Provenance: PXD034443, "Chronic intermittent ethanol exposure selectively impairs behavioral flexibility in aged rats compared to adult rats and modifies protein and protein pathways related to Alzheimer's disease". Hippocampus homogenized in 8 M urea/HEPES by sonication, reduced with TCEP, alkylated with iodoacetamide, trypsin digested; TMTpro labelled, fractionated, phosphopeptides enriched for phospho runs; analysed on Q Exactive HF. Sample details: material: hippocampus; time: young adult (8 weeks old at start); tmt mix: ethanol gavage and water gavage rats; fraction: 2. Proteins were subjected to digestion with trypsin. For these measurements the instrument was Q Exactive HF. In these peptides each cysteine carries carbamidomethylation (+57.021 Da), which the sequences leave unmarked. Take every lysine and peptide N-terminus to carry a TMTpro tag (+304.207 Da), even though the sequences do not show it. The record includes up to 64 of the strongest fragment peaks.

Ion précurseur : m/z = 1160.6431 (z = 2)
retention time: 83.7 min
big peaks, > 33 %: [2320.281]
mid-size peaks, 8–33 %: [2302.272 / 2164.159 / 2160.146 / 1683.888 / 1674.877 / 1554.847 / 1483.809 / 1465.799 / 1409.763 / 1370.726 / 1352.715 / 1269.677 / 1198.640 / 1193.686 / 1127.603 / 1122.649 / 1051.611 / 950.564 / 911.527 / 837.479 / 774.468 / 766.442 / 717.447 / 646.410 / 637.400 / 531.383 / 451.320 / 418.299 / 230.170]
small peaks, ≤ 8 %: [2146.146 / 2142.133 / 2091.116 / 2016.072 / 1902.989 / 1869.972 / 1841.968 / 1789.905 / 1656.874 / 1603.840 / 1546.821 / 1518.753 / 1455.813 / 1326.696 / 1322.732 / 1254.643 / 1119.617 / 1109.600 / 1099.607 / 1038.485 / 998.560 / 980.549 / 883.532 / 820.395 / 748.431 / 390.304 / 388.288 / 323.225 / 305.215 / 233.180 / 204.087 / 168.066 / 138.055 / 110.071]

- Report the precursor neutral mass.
  2319.272 Da = 2 × (m/z − 1.00728).

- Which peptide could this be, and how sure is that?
  LIDAGHSEAATIAEWK
Confidence: 99%

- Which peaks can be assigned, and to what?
  - 451.320: y1+
- 637.400: y2+
- 766.442: y3+
- 837.479: y4+
- 950.564: y5+
- 1051.611: y6+
- 1122.649: y7+
- 1193.686: y8+
- 1322.732: y9+
- 1409.763: y10+
- 1546.821: y11+
- 1603.840: y12+
- 1674.877: y13+
- 1789.905: y14+
- 1902.989: y15+
- 418.299: b1+
- 531.383: b2+
- 646.410: b3+
- 717.447: b4+
- 774.468: b5+
- 911.527: b6+
- 998.560: b7+
- 1127.603: b8+
- 1198.640: b9+
- 1269.677: b10+
- 1370.726: b11+
- 1483.809: b12+
- 1554.847: b13+
- 1683.888: b14+
- 1869.972: b15+
- 748.431: y3-H2O+
- 1656.874: y13-H2O+
- 980.549: b7-H2O+
- 1109.600: b8-H2O+
- 1352.715: b11-H2O+
- 1465.799: b12-H2O+
- 390.304: a1+
- 883.532: a6+
- 1099.607: a8+
- 1455.813: a12+
- 1841.968: a15+
- 2320.281: precursor+
- 110.071: imm(H)
- 305.215: intact tag